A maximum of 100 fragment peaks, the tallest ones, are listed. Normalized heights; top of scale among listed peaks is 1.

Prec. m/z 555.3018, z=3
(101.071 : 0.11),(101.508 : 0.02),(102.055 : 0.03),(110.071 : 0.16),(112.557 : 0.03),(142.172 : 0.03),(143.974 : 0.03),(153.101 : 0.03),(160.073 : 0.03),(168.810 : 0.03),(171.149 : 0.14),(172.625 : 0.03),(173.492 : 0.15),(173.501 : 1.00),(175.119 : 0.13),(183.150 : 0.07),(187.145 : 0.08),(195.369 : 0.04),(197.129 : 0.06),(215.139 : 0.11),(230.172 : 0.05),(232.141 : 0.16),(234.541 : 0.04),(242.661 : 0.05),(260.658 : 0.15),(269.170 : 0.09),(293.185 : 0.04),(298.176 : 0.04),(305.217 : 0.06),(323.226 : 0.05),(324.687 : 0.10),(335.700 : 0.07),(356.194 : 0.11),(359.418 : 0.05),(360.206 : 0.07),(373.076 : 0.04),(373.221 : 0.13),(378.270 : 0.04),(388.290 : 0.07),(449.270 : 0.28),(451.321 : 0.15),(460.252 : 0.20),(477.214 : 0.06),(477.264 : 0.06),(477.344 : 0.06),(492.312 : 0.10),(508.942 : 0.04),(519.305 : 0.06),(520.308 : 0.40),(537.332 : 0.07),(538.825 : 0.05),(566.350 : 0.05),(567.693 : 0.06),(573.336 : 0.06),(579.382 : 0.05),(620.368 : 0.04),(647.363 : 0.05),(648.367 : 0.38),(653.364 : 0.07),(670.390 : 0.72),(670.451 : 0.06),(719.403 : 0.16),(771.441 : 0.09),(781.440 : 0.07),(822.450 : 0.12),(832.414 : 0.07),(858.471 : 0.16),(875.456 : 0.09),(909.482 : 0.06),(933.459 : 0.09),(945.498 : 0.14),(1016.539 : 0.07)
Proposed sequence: (+304.21)-SGAQASSTPLSPTR - very strong, 99%
Elemental formula: C63[13C]7H119N19[15N]2O25; Calculated monoisotopic mass: 1662.8862 Da; Matched intensity: 46%; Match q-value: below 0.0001; Organism: Mus musculus
Peak assignments: 175.119 [y1+], 373.221 [y3+], 460.252 [y4+], 573.336 [y5+], 670.390 [y6+], 335.700 [y6++], 771.441 [y7+], 858.471 [y8+], 945.498 [y9+], 1016.539 [y10+], 449.270 [b2+], 520.308 [b3+], 648.367 [b4+], 719.403 [b5+], 356.194 [y3-NH3+], 653.364 [y6-NH3+], 875.456 [b7-H2O+], 492.312 [a3+], 620.368 [a4+], 298.176 [PLS internal], 101.071 [imm. Q], 305.217 [cleaved tag]

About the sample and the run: The material is from Mus musculus. For digestion, trypsin was used. These are HCD spectra acquired on Orbitrap Fusion.